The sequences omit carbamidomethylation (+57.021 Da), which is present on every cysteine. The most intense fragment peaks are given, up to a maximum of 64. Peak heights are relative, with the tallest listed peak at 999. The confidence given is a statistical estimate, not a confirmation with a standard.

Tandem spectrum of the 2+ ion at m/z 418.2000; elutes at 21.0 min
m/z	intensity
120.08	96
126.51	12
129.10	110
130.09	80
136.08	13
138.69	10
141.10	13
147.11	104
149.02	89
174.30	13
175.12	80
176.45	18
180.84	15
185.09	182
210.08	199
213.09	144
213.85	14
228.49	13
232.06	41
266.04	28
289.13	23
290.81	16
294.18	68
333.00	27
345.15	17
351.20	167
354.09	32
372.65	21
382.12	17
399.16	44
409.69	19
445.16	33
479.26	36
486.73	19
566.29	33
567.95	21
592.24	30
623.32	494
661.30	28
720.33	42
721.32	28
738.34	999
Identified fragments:
147.11: y1
294.18: y2
351.20: y3
479.26: y4
566.29: y5
623.32: y6
738.34: y7
213.09: b2
129.10: y1-H2O
130.09: y1-NH3
720.33: y7-H2O
185.09: a2
409.69: precursor-NH3^2
120.08: immonium F
What it could be: {"PDGSQGFK": 0.99}
Modifications: none | Chemical formula: C36H54N10O13 | Mass error: -2.1 ppm | Protein's organism: Homo sapiens | Neutral mass: 834.385 Da | Order taken from the database: none

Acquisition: The biological source of the sample is Homo sapiens. Dissociation method: HCD.